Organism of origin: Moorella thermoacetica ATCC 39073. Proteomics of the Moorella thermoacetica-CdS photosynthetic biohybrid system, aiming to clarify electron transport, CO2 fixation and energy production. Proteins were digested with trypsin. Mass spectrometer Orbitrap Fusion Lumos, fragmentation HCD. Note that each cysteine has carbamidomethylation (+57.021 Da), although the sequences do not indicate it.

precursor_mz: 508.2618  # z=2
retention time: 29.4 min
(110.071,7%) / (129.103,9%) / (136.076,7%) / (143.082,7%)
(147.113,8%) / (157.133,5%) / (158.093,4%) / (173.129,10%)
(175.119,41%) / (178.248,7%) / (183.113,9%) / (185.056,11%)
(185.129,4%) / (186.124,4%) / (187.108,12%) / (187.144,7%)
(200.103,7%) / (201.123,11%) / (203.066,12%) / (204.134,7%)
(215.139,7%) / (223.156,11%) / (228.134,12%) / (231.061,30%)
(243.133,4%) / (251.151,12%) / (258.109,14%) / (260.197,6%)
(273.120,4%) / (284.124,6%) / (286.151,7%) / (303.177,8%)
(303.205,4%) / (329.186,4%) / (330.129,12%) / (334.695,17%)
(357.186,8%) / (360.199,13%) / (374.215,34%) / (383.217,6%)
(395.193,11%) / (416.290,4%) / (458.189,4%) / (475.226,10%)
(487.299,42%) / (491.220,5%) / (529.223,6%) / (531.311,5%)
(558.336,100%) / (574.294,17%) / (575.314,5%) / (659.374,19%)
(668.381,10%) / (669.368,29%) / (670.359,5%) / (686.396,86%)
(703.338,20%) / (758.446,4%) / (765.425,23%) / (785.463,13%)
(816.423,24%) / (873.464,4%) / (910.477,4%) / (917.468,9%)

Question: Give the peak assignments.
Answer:
* 175.119 = y1
* 303.177 = y2
* 374.215 = y3
* 487.299 = y4
* 558.336 = y5
* 686.396 = y6
* 785.463 = y7
* 231.061 = b2
* 330.129 = b3
* 458.189 = b4
* 529.223 = b5
* 158.093 = y1-NH3
* 286.151 = y2-NH3
* 357.186 = y3-NH3
* 669.368 = y6-NH3
* 203.066 = a2
* 157.133 = int AL-CO
* 185.129 = int AL
* 200.103 = int QA
* 228.134 = int VQ

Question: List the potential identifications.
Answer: DDVQALAQR (near certain)
Likely also present: AADVGADLVGK [z=2] - b2 143.082, y1 147.113, y2 204.134, b3 258.109, y3 303.205, y5 531.311, y7 659.374, y8 758.446, y9 873.464